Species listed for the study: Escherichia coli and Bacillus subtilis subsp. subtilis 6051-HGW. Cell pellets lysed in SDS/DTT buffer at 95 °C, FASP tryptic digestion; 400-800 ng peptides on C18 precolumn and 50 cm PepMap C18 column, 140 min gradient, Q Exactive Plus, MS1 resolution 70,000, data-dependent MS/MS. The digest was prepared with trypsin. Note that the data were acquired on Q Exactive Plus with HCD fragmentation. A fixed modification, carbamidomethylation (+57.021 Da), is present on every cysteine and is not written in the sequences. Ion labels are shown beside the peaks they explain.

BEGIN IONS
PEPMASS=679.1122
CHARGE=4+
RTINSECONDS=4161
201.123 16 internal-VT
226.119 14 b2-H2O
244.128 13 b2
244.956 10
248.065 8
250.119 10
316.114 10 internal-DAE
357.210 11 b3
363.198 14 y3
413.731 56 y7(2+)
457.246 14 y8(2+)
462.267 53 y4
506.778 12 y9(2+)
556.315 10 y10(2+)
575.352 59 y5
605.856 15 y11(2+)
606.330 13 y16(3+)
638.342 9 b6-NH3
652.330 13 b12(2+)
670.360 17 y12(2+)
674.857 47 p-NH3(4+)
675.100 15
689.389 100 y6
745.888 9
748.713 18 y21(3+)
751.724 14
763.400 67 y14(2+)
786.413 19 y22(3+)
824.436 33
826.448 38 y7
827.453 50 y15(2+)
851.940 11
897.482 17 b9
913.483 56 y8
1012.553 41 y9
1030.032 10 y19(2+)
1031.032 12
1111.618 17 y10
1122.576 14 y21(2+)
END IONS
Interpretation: KDLINAGANYKDAEVVVSHNIVTSR (prob. 0.99)
Modified residues: none
Calculated monoisotopic mass: 2712.4195 Da
Mass error: +0.1 ppm
Cleavages seen: 18 of 24
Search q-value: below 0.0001
From protein: Putative cysteine protease YraA (yraA, O06006)